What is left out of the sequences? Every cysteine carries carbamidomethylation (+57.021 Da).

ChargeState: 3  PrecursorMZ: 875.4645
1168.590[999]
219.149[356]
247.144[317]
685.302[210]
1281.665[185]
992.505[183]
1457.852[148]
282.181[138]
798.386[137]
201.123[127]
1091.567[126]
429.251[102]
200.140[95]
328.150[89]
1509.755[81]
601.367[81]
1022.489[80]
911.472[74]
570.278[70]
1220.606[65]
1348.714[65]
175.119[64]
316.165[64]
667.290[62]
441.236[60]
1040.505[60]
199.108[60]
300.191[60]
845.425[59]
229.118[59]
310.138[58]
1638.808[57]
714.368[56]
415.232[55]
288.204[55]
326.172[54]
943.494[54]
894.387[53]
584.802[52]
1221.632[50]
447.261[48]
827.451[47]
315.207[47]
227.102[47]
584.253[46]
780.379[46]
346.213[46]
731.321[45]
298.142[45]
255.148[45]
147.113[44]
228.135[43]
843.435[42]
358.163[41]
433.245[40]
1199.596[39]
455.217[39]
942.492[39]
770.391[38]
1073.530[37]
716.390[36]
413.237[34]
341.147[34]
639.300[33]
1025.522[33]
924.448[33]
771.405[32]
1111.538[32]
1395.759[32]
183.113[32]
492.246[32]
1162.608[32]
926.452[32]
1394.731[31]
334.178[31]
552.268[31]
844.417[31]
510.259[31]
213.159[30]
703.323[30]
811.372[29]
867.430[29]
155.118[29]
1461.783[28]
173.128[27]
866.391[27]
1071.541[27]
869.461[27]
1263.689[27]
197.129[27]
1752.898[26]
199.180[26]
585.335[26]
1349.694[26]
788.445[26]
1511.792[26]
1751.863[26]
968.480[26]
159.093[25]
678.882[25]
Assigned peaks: y1 at 147.113, y4 at 585.335, y6 at 843.435, y7 at 942.492, y8 at 1071.541, y9 at 1168.590, y9²⁺ at 584.802, y10 at 1281.665, y11 at 1394.731, y12 at 1509.755, y13 at 1638.808, b2 at 247.144, b3 at 346.213, b4 at 433.245, b4-H2O at 415.232, a2 at 219.149, parent-H2O³⁺ at 869.461, internal VSL-H2O at 282.181, internal VSL at 300.191, internal PTE-H2O at 310.138, internal FVS-H2O at 316.165, internal PEV at 326.172, internal PTE at 328.150, internal FVS at 334.178, internal LED at 358.163, internal LPTE at 441.236, internal FVSL at 447.261, internal PEVE at 455.217, internal PTELE at 570.278, internal PEVEE at 584.253, internal PTELED at 685.302, internal PEVEEF at 731.321
Best candidate: VFVSLPTELEDLIPEVEEFYKK [0.99]
Modifications: none
Precursor mass error: +1.7 ppm
Explained intensity: 51%
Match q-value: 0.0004
Precursor neutral mass: 2623.372 Da

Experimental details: The sample was prepared from Cricetulus griseus. Experimental condition: strain: CHO cells; material: cells; extract: membrane fraction. Protease: trypsin. The mass spectrometer was Q Exactive HF. Where isotope peaks gave a fragment's charge, it was converted to its singly charged m/z.